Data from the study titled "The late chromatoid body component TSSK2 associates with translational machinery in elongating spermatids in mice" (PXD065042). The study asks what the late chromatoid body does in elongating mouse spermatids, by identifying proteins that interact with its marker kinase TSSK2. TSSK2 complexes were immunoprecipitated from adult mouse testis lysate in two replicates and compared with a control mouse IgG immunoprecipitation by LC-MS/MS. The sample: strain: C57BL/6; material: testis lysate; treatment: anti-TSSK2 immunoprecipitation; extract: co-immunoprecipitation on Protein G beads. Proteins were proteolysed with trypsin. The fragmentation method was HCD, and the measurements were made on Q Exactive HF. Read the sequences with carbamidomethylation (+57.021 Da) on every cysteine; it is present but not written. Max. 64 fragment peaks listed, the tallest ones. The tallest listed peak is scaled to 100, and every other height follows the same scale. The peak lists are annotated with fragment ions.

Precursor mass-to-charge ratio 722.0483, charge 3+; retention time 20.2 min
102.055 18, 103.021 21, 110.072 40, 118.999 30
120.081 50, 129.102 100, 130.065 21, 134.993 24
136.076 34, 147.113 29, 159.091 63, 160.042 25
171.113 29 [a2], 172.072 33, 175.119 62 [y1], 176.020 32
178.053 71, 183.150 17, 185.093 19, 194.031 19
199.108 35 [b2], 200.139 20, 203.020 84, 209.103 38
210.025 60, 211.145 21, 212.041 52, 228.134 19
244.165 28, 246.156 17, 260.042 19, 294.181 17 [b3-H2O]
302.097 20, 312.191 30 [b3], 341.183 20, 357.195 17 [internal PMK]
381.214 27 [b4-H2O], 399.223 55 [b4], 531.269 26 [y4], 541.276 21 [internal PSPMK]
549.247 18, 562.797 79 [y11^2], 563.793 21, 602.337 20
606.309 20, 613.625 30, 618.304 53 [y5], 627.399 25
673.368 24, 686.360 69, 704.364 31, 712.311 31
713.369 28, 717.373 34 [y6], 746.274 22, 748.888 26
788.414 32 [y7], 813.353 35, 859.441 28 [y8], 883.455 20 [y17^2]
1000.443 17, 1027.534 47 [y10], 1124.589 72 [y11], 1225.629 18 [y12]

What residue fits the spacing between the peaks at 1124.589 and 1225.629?
The observed gap, 101.040, agrees with the residue mass of threonine (T), 101.048.

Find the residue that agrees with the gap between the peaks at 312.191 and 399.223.
Delta = 87.032; match: serine (S) (residue mass 87.032).

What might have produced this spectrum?
TPLSPSPMKTPPAAAVSPMQR
Certainty: confident, 99%